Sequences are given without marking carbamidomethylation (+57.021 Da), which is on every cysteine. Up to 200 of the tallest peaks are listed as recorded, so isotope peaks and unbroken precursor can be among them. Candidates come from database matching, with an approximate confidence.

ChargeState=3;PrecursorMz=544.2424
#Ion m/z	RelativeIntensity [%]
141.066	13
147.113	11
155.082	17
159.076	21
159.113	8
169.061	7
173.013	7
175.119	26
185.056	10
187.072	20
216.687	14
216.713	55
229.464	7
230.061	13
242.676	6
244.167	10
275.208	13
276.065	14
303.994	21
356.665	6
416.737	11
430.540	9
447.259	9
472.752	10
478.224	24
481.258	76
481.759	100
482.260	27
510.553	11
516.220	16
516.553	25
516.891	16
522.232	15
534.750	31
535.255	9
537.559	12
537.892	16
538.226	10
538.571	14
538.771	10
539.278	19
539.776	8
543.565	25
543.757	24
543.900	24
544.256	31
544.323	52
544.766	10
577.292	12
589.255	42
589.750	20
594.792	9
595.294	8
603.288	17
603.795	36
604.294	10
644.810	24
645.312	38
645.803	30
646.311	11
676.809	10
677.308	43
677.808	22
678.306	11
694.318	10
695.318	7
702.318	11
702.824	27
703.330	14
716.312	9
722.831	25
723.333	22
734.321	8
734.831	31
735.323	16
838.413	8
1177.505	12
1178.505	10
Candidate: GEGPIGAEDDNEGDKK
Match confidence: 90%
Modifications: none | Elemental formula: C65H103N19O30 | Calculated mass: 1629.7118 Da | Share of listed intensity explained: 17% | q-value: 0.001 | Protein: Eukaryotic translation initiation factor 5B (EIF5B, F1N6Y7) | Precursor neutral mass: 1629.705 Da
Matched peaks:
y1 147.113
a2 159.076
b2-H2O 169.061
b2 187.072
y2 275.208
y4 447.259
y9-H2O^2 516.220
prec-NH3^3 538.571
y11^2 589.255
y12^2 645.803
y13^2 694.318
y14^2 722.831
y14^2 13C 723.333
y11 1177.505
y11 13C 1178.505

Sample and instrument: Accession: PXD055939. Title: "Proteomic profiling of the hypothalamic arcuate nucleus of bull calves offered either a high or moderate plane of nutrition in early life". Species of origin: Bos taurus. The enzyme used for digestion was trypsin. Instrument: Q Exactive HF; fragmentation: HCD.